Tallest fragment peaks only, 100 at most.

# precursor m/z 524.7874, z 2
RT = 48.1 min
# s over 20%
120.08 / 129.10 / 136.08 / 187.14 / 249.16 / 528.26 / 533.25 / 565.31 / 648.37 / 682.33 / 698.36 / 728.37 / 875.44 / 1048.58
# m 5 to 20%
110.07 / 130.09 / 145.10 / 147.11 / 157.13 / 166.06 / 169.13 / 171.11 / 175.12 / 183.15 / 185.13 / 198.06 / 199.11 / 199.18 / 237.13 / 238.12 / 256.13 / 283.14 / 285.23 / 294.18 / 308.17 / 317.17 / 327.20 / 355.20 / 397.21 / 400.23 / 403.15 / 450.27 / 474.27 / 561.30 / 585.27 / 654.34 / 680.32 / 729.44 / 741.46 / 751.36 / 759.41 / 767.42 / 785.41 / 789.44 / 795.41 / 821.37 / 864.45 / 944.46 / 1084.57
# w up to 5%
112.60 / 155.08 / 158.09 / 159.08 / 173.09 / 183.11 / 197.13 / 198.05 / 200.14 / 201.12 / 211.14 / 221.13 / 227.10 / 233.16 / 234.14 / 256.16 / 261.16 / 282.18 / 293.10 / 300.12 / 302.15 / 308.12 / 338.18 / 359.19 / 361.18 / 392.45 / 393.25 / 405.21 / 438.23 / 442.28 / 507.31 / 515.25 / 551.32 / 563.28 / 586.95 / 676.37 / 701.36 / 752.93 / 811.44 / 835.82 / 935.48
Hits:
1) IAIAFPSDSK, firm
Modified residues: none
Molecular formula: C48H77N11O15
Error: +0.2 ppm
Matched intensity: 19%
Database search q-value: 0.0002
Observed mass: 1047.560 Da
Stretches of unproven order: P6-D8
Ion assignments:
m/z 147.11: y1
m/z 234.14: y2
m/z 533.25: y5
m/z 680.32: y6
m/z 751.36: y7
m/z 864.45: y8
m/z 935.48: y9
m/z 185.13: b2
m/z 129.10: y1-18
m/z 130.09: y1-17
m/z 515.25: y5-18
m/z 157.13: a2
m/z 120.08: imm. F
Looks chimeric with: VHAYGPGLQPTGVFK (3+), giving b2 237.13, y2 294.18, b3 308.17, y3 393.25, y4 450.27, b5 528.26, y5 551.32, y6 648.37, b7 682.33, b8 795.41

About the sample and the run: The sample was sourced from Schistosoma mansoni. Sample details: material: esophageal fragment of adult worm; time: adult, 45 days after mouse infection. Protein digestion was performed with trypsin. The peptides were measured on Q Exactive HF.